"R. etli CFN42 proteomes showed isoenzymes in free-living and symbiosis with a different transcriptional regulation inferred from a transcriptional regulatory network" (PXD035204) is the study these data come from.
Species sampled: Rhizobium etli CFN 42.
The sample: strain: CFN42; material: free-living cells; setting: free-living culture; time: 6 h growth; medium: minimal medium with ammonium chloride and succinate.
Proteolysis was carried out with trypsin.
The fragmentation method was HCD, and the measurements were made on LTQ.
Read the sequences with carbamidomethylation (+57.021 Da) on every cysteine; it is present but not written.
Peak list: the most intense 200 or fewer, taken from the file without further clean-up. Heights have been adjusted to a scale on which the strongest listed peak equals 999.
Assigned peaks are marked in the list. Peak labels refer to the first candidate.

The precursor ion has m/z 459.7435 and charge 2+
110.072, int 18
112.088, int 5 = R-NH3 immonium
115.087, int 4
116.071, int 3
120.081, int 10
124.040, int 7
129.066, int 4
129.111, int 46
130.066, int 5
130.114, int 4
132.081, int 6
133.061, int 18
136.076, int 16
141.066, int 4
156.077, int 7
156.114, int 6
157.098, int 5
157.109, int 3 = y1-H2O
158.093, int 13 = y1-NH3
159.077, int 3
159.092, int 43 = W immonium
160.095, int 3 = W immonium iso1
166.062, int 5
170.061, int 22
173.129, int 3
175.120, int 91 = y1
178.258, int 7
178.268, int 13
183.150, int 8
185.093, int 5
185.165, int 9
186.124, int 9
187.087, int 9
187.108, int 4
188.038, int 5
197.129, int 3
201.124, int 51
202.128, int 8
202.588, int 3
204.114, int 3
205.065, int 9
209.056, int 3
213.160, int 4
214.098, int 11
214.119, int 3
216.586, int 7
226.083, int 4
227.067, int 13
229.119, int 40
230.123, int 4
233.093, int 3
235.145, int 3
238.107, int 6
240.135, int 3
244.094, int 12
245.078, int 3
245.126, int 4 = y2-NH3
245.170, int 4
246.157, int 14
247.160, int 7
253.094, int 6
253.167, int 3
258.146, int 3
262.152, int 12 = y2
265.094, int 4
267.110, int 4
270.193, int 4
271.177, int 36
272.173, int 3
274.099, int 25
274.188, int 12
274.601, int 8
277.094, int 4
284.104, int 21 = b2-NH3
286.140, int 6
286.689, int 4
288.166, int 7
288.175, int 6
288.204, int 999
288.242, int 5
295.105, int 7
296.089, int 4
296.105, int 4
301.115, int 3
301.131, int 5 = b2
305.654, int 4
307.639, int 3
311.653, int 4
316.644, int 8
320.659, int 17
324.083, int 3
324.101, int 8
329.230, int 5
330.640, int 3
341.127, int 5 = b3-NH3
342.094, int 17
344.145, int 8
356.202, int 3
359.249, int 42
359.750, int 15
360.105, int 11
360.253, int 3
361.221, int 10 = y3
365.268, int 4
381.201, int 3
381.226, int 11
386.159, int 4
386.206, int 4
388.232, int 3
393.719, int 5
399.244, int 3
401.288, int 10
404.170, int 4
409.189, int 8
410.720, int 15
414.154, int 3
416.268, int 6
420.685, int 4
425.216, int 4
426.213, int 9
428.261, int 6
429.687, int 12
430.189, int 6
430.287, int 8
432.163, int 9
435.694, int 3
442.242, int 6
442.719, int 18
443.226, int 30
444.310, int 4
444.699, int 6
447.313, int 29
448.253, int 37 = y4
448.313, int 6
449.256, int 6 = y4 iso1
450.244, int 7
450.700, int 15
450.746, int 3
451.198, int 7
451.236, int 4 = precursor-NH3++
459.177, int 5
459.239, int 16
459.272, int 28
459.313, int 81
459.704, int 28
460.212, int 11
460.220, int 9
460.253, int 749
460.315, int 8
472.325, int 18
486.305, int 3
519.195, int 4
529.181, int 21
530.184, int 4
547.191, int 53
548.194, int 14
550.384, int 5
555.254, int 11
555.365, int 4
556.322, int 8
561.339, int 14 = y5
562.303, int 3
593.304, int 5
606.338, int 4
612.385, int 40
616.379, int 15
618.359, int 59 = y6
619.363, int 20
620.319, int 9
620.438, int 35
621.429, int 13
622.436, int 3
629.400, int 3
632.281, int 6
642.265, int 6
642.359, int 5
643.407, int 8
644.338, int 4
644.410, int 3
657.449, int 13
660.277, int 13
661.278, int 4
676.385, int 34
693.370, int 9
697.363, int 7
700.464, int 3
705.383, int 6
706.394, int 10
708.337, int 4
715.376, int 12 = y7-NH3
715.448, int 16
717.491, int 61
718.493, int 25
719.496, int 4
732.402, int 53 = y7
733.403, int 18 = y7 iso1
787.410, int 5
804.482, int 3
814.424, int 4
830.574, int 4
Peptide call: WNGLSVSR
Probability correct: 99%
Modifications: none
Formula: C40H63N13O12
Monoisotopic mass: 917.4719 Da
Error: +0.6 ppm
Matched intensity: 11%
Cleavages seen: 7 of 7
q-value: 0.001
Protein match: Beta-1,2-glucan production associated transmembrane protein (ndvB, Q2K345)
Likely co-fragmented peptide: DQGM[+15.9949]AILR, charge 2, m/z 460.24; its peaks: b2 244.094, y2 288.204, b3 301.115, y3 401.288, y4 472.325, y5 619.363, y6 676.385